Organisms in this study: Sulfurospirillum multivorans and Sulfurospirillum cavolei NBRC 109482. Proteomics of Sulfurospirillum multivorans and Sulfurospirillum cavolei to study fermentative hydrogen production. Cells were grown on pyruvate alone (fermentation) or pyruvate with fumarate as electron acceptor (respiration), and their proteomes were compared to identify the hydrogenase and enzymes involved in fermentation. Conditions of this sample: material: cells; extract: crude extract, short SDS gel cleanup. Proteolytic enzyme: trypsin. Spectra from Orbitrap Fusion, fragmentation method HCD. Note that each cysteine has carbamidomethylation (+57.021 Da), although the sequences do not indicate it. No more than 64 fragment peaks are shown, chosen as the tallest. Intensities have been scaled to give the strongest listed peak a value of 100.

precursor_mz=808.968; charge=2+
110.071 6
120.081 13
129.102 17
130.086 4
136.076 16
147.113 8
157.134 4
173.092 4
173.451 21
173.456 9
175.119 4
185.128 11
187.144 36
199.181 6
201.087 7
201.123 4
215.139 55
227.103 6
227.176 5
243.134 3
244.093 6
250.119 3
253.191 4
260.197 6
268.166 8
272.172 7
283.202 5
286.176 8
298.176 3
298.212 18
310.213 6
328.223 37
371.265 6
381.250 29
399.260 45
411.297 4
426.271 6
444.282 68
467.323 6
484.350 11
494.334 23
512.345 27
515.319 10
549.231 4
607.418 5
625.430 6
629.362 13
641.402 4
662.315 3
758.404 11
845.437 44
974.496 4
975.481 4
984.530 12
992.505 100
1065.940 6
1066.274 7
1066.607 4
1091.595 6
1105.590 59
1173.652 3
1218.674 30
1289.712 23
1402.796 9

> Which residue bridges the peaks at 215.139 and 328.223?
Delta = 113.084; match: leucine or isoleucine (L/I) (residue mass 113.084).

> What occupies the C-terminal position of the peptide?
It is lysine (K).

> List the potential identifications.
TLLALIFSENAPSLK
Reliability: 99%

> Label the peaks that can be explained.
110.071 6 unknown
120.081 13 immonium F
129.102 17 y1-H2O+
130.086 4 y1-NH3+
136.076 16 unknown
147.113 8 y1+
157.134 4 int. LA-CO
173.092 4 unknown
173.451 21 unknown
173.456 9 unknown
175.119 4 unknown
185.128 11 int. LA
187.144 36 a2+
199.181 6 int. LL-CO
201.087 7 unknown
201.123 4 int. SL
215.139 55 b2+
227.103 6 unknown
227.176 5 int. LL
243.134 3 unknown
244.093 6 int. EN
250.119 3 unknown
253.191 4 unknown
260.197 6 y2+
268.166 8 unknown
272.172 7 unknown
283.202 5 unknown
286.176 8 unknown
298.176 3 int. PSL
298.212 18 int. LLA
310.213 6 b3-H2O+
328.223 37 b3+
371.265 6 a4+
381.250 29 b4-H2O+
399.260 45 b4+
411.297 4 int. LLAL
426.271 6 y4-H2O+
444.282 68 y4+
467.323 6 unknown
484.350 11 a5+
494.334 23 b5-H2O+
512.345 27 b5+
515.319 10 y5+
549.231 4 unknown
607.418 5 b6-H2O+
625.430 6 b6+
629.362 13 y6+
641.402 4 unknown
662.315 3 unknown
758.404 11 y7+
845.437 44 y8+
974.496 4 y9-H2O+
975.481 4 y9-NH3+
984.530 12 unknown
992.505 100 y9+
1065.940 6 unknown
1066.274 7 unknown
1066.607 4 unknown
1091.595 6 unknown
1105.590 59 y10+
1173.652 3 b11+
1218.674 30 y11+
1289.712 23 y12+
1402.796 9 y13+